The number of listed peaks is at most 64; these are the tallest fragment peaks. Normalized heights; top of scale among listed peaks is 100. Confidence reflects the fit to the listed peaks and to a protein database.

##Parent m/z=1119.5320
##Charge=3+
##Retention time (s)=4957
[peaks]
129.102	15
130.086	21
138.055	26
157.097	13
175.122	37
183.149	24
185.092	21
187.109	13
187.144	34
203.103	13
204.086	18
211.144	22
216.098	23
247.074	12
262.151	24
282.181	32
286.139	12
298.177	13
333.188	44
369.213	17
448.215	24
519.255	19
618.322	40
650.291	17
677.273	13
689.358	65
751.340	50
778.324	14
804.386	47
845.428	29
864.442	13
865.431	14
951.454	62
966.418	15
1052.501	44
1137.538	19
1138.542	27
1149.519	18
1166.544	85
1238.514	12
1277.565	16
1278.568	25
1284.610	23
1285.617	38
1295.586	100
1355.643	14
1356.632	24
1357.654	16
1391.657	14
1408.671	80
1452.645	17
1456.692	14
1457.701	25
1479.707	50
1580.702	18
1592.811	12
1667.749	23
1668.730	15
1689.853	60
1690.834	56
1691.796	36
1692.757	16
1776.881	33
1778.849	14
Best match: MNKDGMTTSGTNTLQSPLALENTFDAGLDASR - 99%
Precursor mass error: +2.4 ppm
Explained intensity: 65%
Bonds covered: 19 of 31
Neutral mass: 3355.574 Da
Residues the ladder does not order: M1-M6, T8-N12, T13-L14, P17-L18, G27-L28
Peak annotations: 157.097 (SP-CO internal), 175.122 (y1), 183.149 (PL-CO internal), 185.092 (SP internal), 203.103 (TT internal), 211.144 (PL internal), 216.098 (y4-NH3++), 262.151 (y2), 282.181 (PLA internal), 286.139 (GLD internal), 298.177 (SPL internal), 333.188 (y3), 369.213 (SPLA internal), 448.215 (y4), 618.322 (y6), 677.273 (b6), 689.358 (y7), 778.324 (b7), 804.386 (y8), 845.428 (y16++), 951.454 (y9), 1052.501 (y10), 1149.519 (y11-NH3), 1166.544 (y11), 1238.514 (b12), 1277.565 (y12-H2O), 1278.568 (y12-NH3), 1295.586 (y12), 1408.671 (y13), 1452.645 (b14), 1479.707 (y14), 1580.702 (b15), 1667.749 (b16), 1689.853 (y16), 1776.881 (y17)

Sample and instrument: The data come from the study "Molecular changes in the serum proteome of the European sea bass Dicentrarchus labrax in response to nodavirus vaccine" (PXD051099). Organism of origin: Dicentrarchus labrax. Sample details: material: blood serum. The proteins had been digested by trypsin. MS/MS acquired on Orbitrap Exploris 480.